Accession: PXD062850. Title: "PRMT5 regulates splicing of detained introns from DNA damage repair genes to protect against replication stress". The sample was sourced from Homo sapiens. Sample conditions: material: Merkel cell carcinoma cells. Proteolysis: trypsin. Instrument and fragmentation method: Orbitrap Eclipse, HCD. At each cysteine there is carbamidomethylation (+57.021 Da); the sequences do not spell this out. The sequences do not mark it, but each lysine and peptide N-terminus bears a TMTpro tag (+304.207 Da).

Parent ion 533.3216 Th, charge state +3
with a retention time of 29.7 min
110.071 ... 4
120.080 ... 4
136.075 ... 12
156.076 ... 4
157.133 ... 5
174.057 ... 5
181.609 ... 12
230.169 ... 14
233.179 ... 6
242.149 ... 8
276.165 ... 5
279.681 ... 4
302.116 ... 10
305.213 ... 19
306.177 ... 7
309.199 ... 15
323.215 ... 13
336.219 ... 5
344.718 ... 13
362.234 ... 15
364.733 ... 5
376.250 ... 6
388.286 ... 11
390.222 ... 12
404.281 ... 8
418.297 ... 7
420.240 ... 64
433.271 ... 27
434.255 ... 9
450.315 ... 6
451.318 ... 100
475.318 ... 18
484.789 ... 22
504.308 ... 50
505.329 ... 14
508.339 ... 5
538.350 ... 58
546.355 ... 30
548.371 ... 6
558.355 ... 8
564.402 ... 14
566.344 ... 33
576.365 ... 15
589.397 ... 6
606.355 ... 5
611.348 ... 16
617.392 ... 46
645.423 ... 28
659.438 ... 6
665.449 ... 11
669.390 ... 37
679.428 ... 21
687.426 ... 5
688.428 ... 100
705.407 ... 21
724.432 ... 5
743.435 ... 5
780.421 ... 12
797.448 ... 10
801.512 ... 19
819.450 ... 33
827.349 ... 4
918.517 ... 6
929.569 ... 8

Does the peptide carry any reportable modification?
No modifications to list.

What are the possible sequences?
QALALQMSK
Probability correct: 99%
Next best: none found

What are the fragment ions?
451.318 = y1, 538.350 = y2, 669.390 = y3, 797.448 = y4, 433.271 = b1, 504.308 = b2, 617.392 = b3, 688.428 = b4, 801.512 = b5, 929.569 = b6, 780.421 = y4-NH3, 390.222 = y4-H2O++, 589.397 = a3, 242.149 = int LQ, 305.213 = tag ion

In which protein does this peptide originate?
Kinetochore-associated protein 1 (KNTC1, P50748), residues 1055 to 1063.

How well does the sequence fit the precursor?
The deviation from the calculated m/z of 533.3246 is -5.5 ppm.

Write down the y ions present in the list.
y1, y2, y3 and y4.